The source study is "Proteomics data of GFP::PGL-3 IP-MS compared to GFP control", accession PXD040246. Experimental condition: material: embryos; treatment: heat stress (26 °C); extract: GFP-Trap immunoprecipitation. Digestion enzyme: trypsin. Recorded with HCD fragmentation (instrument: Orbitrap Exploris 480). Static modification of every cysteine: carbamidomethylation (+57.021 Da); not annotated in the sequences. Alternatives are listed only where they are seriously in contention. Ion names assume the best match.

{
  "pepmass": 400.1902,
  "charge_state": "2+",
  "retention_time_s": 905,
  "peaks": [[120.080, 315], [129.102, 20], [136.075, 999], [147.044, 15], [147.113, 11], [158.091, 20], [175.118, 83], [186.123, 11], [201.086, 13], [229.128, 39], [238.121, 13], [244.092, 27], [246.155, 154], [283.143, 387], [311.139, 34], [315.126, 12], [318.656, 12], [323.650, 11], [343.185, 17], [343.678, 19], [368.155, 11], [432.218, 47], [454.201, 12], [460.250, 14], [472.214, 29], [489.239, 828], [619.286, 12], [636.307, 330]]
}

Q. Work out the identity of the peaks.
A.
m/z 120.080: immonium F
m/z 136.075: immonium Y
m/z 158.091: y1-NH3
m/z 175.118: y1
m/z 201.086: int. EA
m/z 229.128: y2-NH3
m/z 244.092: int. GGE
m/z 246.155: y2
m/z 283.143: a2
m/z 311.139: b2
m/z 315.126: int. GGEA
m/z 318.656: y6^2
m/z 368.155: b3
m/z 432.218: y4
m/z 472.214: y5-NH3
m/z 489.239: y5
m/z 619.286: y6-NH3
m/z 636.307: y6

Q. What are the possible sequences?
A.
  YFGGEAR, confident, 99%

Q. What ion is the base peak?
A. The identity of the m/z 136.075 peak is immonium Y: the immonium ion of tyrosine.